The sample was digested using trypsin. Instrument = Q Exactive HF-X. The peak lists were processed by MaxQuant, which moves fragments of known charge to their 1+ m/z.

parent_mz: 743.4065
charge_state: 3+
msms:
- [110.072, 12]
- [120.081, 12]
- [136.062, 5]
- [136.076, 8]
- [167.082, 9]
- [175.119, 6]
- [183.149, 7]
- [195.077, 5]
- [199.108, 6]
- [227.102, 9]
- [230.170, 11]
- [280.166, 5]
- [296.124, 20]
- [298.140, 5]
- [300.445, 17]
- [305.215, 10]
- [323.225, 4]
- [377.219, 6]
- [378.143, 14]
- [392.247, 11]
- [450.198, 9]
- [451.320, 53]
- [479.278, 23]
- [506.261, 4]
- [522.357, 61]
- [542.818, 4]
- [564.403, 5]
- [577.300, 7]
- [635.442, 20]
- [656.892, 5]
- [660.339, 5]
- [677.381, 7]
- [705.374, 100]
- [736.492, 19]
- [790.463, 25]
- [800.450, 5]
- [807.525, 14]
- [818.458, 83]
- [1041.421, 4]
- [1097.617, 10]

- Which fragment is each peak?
  internal PE-CO: 199.108
internal PE: 227.102
internal PEA: 298.140
whole tag: 305.215
internal PLS[Phospho]: 378.143
b1: 392.247
y1: 451.320
b2: 479.278
y2: 522.357
y3: 635.442
y10-H3PO4(2+): 656.892
a4: 677.381
b4: 705.374
y4: 736.492
a5: 790.463
b5-H2O: 800.450
y5: 807.525
b5: 818.458
b8-H3PO4: 1097.617

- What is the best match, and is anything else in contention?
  {"[TMTpro]-SSPEIPLS[Phospho]PEATLAK[TMTpro]": 0.99}

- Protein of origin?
  Nascent polypeptide-associated complex subunit alpha, muscle-specific form (NACA, E9PAV3), residues 578 to 592.

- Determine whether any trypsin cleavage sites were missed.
  No missed cleavages.